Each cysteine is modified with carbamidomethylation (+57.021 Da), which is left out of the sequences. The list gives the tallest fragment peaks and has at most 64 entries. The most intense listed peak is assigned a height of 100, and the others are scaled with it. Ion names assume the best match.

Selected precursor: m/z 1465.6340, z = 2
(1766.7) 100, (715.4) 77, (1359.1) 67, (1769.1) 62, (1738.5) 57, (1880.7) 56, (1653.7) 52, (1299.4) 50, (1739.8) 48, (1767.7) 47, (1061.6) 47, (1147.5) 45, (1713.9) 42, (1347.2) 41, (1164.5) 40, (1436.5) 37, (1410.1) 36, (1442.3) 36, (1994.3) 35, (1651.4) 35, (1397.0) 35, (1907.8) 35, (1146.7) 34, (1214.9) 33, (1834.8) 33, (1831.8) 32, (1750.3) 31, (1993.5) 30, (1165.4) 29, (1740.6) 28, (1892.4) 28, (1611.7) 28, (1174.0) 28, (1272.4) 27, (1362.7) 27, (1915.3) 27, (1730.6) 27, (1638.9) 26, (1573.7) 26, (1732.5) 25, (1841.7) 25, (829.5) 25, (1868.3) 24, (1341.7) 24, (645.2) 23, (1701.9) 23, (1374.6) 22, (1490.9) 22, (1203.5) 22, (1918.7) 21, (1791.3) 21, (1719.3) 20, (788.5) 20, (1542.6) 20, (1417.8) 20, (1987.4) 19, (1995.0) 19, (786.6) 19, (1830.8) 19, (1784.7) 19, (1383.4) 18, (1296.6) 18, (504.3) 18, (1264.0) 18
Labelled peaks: 715.4 is y7+ | 1061.6 is y19++ | 1147.5 is b10-NH3+ | 1164.5 is b10+ | 1165.4 is b10+ isotope | 1766.7 is y16+ | 1767.7 is y16+ isotope
Peptide: DGDTYQEELLDYEEEEDAAPDAIATK [0.60]
Neutral mass: 2929.253 Da

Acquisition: The specimen is from Ceratopteris richardii. Sample conditions: run type: fraction series; material: frond extract; extract: native extract, size exclusion chromatography. Proteins were subjected to digestion with trypsin. The instrument used was Orbitrap Fusion. Fragment masses are of low resolution, good to about 0.5 m/z.